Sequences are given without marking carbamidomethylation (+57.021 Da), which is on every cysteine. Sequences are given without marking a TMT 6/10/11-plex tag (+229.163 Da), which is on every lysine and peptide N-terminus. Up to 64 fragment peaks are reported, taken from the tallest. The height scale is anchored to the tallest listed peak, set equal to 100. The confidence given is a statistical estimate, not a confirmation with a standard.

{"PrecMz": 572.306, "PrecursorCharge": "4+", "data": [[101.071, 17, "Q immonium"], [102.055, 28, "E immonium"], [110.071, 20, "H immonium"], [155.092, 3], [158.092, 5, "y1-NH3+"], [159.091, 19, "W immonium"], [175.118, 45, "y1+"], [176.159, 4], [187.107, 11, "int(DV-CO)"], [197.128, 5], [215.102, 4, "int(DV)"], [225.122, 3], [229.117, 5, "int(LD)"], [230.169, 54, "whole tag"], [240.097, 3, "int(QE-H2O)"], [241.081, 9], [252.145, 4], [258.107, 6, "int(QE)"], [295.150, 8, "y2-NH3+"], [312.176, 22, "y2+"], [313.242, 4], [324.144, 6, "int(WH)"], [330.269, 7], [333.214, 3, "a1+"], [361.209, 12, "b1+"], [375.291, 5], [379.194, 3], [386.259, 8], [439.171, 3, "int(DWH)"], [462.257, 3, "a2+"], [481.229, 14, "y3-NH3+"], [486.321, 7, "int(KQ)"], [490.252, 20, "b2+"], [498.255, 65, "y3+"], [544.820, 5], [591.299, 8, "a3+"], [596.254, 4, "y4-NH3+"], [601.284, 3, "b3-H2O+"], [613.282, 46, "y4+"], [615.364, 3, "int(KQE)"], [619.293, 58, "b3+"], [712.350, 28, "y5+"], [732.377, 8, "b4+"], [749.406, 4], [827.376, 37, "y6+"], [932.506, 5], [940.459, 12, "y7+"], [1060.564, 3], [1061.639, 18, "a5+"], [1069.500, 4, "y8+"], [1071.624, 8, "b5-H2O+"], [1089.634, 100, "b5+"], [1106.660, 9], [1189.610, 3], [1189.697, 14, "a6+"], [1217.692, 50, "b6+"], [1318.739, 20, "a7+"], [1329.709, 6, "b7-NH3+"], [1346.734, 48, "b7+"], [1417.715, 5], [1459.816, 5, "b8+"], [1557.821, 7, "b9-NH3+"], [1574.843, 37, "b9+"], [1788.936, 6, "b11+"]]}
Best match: MEELKQELDVDWHR (99%)
PTMs: only the fixed ones
Monoisotopic mass: 2285.1880 Da
Intensity explained: 91%
Bond coverage: 13 of 13
Source protein: Sodium/potassium-transporting ATPase subunit alpha (NEMVEDRAFT_v1g186331, A7S6M1)
Position in protein: 60-73
Precursor neutral mass: 2285.195 Da

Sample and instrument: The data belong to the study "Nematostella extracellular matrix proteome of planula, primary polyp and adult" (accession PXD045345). Organism(s): Nematostella vectensis. The study defines the extracellular matrix proteome (matrisome) of the sea anemone Nematostella vectensis and how it changes across life stages. Decellularized mesoglea from planula larvae (3 dpf), primary polyps (10 dpf) and adults was analysed in biological triplicates by TMT9plex quantitative proteomics with high pH fractionation. The sample: material: decellularized mesoglea (extracellular matrix). Digested with trypsin. Source instrument: Q Exactive.